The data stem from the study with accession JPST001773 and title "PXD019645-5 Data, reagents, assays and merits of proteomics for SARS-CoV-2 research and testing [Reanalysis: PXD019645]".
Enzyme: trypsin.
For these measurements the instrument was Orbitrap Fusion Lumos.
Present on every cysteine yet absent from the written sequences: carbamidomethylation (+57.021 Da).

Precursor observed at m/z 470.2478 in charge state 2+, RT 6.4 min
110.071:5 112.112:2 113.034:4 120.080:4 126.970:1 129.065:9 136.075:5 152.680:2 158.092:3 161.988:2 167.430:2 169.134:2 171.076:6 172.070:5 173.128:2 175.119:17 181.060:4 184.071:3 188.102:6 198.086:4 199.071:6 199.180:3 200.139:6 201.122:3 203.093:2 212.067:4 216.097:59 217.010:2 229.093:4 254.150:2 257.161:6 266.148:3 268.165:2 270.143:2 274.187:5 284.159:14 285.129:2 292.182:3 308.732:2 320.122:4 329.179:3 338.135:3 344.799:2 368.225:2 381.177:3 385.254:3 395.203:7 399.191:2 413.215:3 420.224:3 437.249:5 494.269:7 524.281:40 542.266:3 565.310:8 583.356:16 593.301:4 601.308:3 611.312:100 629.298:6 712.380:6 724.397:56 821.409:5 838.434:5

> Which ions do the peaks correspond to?
611.312: y5
216.097: b2
724.397: y6
524.281: y4
175.119: y1
257.161: y2-NH3
188.102: a2
199.071: b2-NH3
437.249: y3
838.434: y7
821.409: y7-NH3
274.187: y2
136.075: immonium Y
320.122: int. SSY-H2O
593.301: y5-H2O
198.086: b2-H2O
158.092: y1-NH3
420.224: y3-NH3
338.135: int. SSY
329.179: b3
201.122: int. IS
173.128: int. IS-CO

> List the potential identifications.
TNISSYVR
Assignment confidence: almost certain, 99%

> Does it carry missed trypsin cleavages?
Missed cleavages: none.

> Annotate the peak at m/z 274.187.
You are looking at y2 at m/z 274.187, which corresponds to the last 2 residues (VR), charge 1+.

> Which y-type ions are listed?
y1, y2, y3, y4, y5, y6 and y7.

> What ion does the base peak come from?
m/z 611.312, ion y5, the last 5 residues (SSYVR), charge 1+.